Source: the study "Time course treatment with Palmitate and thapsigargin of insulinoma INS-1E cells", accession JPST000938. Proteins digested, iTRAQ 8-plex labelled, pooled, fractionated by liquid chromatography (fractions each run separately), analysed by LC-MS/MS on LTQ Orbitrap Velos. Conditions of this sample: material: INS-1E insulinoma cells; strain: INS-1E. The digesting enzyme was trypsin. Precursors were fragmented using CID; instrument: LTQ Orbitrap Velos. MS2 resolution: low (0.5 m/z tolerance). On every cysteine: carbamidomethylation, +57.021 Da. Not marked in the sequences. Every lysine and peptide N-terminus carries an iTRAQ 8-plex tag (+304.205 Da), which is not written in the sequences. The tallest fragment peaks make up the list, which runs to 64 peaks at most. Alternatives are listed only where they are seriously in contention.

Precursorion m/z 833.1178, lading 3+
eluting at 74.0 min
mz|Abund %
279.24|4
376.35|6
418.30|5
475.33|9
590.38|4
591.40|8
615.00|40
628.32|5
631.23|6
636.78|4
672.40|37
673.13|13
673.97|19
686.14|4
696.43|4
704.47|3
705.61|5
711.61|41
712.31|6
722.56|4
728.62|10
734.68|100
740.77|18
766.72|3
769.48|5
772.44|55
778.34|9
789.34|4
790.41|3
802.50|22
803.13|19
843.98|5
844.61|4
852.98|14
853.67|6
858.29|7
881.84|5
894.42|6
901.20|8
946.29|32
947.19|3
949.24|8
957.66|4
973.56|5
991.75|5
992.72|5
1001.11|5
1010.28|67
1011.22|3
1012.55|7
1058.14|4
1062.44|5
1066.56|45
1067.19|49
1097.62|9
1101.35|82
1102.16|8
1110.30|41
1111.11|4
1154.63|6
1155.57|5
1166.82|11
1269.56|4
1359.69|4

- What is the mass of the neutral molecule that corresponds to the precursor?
  The calculation (m/z − 1.00728) × 3 returns 2496.332 Da.

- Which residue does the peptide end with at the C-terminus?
  It is phenylalanine (F).

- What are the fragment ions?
  279.24 [y2+ +LF]; 894.42 [y8+]; 1154.63 [y10+ +PY]; 1269.56 [y11+ +D]; 376.35 [b1+ +A]; 475.33 [b2+ +V]; 615.00 [b6++]; 672.40 [b7++ +D]; 802.50 [b9++ +PY]; 852.98 [b10++ +T]; 946.29 [b12++ +GE]; 1010.28 [b13++ +Q]; 1066.56 [b14++ +I]; 1110.30 [b15++ +S]; 1166.82 [b16++ +L]; 590.38 [y5-NH3+]; 778.34 [b5-H2O+]; 1101.35 [b15-H2O++]; 1155.57 [y10+ 13C]

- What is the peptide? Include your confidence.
  AVTGYKDPYTGEQISLF
Confidence: very high

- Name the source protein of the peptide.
  Plectin (Plec, P30427, Rattus norvegicus), residues 2913 to 2929 (other genes whose proteins hold it: 1).

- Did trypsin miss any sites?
  1: after K6.

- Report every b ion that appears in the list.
  b1, b2, b6, b7, b9, b10, b12, b13, b14, b15 and b16.

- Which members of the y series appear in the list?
  y2, y8, y10 and y11.